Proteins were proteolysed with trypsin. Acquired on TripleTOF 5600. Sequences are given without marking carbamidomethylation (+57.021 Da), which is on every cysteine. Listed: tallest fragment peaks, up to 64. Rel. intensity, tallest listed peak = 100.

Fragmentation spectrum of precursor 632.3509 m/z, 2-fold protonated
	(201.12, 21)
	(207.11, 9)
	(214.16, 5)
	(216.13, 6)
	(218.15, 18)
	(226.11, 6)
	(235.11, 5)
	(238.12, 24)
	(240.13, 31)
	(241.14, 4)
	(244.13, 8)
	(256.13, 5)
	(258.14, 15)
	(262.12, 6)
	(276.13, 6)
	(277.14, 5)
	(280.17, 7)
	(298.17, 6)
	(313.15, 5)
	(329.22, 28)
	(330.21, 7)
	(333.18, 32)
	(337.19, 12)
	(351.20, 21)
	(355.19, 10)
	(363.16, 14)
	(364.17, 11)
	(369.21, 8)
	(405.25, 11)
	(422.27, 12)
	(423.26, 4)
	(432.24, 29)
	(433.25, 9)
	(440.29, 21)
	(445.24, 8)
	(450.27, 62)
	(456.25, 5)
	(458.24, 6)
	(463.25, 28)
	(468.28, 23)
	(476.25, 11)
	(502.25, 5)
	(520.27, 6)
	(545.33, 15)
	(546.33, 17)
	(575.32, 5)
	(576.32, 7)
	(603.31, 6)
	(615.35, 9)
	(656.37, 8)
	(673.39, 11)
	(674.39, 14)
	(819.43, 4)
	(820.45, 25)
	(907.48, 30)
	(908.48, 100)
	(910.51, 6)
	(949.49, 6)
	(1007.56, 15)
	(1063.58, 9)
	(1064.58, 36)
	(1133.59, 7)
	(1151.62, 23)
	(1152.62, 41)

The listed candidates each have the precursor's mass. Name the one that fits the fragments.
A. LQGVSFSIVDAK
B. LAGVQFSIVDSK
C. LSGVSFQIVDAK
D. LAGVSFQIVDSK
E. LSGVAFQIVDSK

C, i.e. LSGVSFQIVDAK. Matched b and y fragment ions: 4 for A, 0 for B, 10 for C, 1 for D and 5 for E.

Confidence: near certain, 99%
Interpreted peaks: {"201.12": "b2", "218.15": "y2", "240.13": "b3-H2O", "244.13": "SGV internal", "258.14": "b3", "333.18": "y3", "432.24": "y4", "445.24": "y8-H2O++", "476.25": "SFQI internal", "545.33": "y5", "673.39": "y6", "820.45": "y7", "907.48": "y8", "1063.58": "y10", "1133.59": "y11-NH3"}